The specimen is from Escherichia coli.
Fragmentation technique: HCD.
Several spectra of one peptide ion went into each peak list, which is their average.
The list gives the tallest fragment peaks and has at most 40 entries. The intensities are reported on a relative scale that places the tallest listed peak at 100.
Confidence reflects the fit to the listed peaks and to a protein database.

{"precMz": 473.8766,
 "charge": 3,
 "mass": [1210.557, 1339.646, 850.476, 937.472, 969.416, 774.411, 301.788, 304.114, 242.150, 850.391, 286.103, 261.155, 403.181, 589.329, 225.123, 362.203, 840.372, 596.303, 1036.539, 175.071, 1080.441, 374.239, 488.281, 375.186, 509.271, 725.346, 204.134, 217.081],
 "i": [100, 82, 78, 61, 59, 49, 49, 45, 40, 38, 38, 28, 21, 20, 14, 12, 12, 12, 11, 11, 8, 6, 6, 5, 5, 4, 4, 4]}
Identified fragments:
y_2: 204.134
y_3: 261.155
y_4: 374.239
y_5: 488.281
y_6: 589.329
y_8: 774.411
b_2: 175.071
b_3: 304.114
b_4: 403.181
b_3-18: 286.103
a_4: 375.186
Potential peptides:
#1 SSEVY[Phospho]GQTNIGGK	0.98
Modified residues: phosphorylation on Y5
Share of listed intensity explained: 28%
Protein: Glycerol kinase (glpK, P0A6F3)
Order taken from the database: G6-Q7, G12-K13